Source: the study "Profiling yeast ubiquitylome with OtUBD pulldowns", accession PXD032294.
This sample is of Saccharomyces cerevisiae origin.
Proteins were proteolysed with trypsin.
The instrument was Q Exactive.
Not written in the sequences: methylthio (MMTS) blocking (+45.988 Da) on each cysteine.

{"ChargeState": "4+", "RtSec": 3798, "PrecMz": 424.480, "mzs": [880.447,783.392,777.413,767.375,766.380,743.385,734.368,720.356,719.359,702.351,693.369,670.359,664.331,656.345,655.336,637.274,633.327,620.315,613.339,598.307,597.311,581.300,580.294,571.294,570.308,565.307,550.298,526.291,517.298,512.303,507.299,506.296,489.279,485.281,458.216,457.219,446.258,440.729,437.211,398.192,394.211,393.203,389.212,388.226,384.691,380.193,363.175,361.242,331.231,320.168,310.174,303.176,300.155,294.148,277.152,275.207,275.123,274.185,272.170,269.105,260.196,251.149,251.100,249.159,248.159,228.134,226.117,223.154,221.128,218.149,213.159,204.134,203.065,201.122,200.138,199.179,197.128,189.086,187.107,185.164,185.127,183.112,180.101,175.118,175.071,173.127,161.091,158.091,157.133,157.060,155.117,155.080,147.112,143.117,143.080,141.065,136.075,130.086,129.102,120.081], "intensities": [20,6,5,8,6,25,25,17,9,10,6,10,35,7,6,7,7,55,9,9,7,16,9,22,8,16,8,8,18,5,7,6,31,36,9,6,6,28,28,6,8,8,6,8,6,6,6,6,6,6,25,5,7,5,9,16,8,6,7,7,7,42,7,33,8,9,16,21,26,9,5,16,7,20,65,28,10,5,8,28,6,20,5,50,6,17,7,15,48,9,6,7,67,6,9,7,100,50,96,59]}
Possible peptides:
  NLHHLSLPQEEHLK (99%)
Mods: none; Calculated mass: 1693.8900 Da; Bonds covered: 8 of 13; Source protein: Cytochrome oxidase assembly protein SHY1 (SHY1, P53266); Precursor neutral mass: 1693.891 Da
Peak identities: 129.102 y1-H2O; 130.086 y1-NH3; 147.112 y1; 200.138 a2; 228.134 b2; 260.196 y2; 440.729 y7++; 526.291 y4; 597.311 b5-H2O; 598.307 b5-NH3; 655.336 y5; 702.351 b6; 766.380 y6-NH3; 783.392 y6; 880.447 y7